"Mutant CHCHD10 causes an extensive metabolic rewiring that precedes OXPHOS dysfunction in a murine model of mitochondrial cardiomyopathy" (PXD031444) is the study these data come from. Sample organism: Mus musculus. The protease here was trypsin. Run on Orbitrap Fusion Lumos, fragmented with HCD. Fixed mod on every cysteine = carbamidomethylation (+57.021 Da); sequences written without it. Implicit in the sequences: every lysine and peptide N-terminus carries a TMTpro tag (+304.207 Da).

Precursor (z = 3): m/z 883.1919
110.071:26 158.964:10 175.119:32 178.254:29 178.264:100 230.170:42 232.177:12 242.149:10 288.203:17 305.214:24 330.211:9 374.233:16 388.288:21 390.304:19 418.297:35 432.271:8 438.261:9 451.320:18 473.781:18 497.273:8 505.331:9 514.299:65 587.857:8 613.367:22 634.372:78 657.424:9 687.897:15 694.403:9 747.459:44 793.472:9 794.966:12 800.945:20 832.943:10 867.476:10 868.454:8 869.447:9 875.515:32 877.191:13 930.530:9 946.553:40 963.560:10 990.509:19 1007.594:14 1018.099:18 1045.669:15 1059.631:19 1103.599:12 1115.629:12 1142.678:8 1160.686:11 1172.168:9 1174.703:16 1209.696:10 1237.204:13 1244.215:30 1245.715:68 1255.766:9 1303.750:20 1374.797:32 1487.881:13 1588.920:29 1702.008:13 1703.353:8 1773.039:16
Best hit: LSEIQALTLAEEKVPLER [99%]
Modifications: only the fixed ones
Chemical formula: C106[13C]14H205N25[15N]4O36
Precursor error: +3.2 ppm
Share of listed intensity explained: 54%
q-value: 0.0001
Measured neutral mass: 2646.554 Da
Order taken from the database: P15-E17
Assigned peaks:
  175.119 y1
  242.149 internal IQ
  305.214 whole tag
  390.304 a1
  418.297 b1
  497.273 y4-17
  505.331 b2
  514.299 y4
  587.857 y7^2
  613.367 y5
  634.372 b3
  687.897 y9^2
  747.459 b4
  794.966 y11^2
  875.515 b5
  877.191 parent-18^3
  946.553 b6
  1007.594 y15^2
  1018.099 b13^2
  1045.669 y6
  1059.631 b7
  1115.629 y17^2
  1142.678 b8-18
  1160.686 b8
  1174.703 y7
  1255.766 b9-18
  1303.750 y8
  1374.797 y9
  1487.881 y10
  1588.920 y11
  1702.008 y12
  1773.039 y13